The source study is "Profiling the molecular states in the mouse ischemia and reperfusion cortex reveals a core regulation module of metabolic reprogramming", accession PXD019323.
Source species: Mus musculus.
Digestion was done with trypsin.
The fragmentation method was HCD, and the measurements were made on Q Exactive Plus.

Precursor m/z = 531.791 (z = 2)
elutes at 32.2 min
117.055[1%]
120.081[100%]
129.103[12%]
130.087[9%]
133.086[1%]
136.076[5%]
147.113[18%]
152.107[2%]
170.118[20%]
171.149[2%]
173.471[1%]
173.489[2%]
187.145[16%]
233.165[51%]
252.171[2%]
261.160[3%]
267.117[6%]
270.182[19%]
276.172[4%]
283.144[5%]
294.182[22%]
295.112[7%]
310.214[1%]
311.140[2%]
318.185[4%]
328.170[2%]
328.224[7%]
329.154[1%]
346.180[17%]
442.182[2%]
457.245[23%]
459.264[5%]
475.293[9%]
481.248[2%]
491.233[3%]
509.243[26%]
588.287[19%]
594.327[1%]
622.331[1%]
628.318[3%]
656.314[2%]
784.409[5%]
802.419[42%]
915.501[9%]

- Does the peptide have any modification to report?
  Yes: hydroxyisobutyrylation on K3.

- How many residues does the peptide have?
  Peptide length = 7 residues.

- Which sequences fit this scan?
  FIK(hib)MYFK - strong

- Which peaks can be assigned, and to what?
  y1 +K: 147.11
y2 +F: 294.18
y3 +Y: 457.25
y4 +M: 588.29
y5 +K(hib): 802.42
y6 +I: 915.50
b2 +FI: 261.16
b3 +K(hib): 475.29
y1-H2O: 129.10
y1-NH3: 130.09
y2-H2O: 276.17
a2: 233.17
internal-MY-CO: 267.12
internal-YF-CO: 283.14
internal-MY: 295.11
internal-YF: 311.14
internal-K(hib)M-CO: 318.19
internal-IK(hib): 328.22
internal-K(hib)M: 346.18
internal-MYF: 442.18
internal-IK(hib)M: 459.26
internal-K(hib)MY: 509.24
internal-IK(hib)MY: 622.33
internal-K(hib)MYF: 656.31
immonium F: 120.08
immonium Y: 136.08

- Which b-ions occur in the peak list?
  b2 and b3.